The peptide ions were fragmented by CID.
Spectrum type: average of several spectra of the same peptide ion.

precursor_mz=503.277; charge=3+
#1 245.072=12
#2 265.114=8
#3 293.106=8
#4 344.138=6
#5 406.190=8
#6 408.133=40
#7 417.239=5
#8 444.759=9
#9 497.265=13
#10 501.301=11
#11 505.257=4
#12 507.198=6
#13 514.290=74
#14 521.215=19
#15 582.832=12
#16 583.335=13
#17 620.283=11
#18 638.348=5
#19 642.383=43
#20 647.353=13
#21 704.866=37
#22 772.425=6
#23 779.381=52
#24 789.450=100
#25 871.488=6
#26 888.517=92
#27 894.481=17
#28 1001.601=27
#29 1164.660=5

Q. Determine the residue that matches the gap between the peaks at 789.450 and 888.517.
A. Measured gap 99.067 versus residue mass 99.068: a match to valine (V).

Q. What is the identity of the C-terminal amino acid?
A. It is arginine (R).

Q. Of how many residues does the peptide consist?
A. It has 12 residues.

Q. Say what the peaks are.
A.
ion	m/z
y3 +LER	417.239
y4 +P	514.290
y5 +K	642.383
y6 +F	789.450
y7 +V	888.517
y7^2+	444.759
y8 +I	1001.601
y8^2+	501.301
y9 +Y	1164.660
y9^2+	582.832
y10^2+ +E	647.353
y11^2+ +D	704.866
b3 +VDE	344.138
b4 +Y	507.198
b5 +I	620.283
y6-NH3	772.425
y7-NH3	871.488
y10-H2O^2+	638.348
precursor-H2O^3+	497.265
internal DE	245.072
internal EY-CO	265.114
internal EY	293.106
internal EYI	406.190
internal DEY	408.133
internal EYIV	505.257
internal DEYI	521.215
y9^2+ iso1	583.335

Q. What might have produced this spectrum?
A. VDEYIVFKPLER
Estimated confidence: 0.99
Other candidates: -

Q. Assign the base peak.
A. You are looking at y6 at m/z 789.450, which corresponds to the last 6 residues (FKPLER), charge 1+.

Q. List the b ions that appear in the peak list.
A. b3, b4 and b5.

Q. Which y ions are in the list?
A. y3, y4, y5, y6, y7, y8, y9, y10 and y11.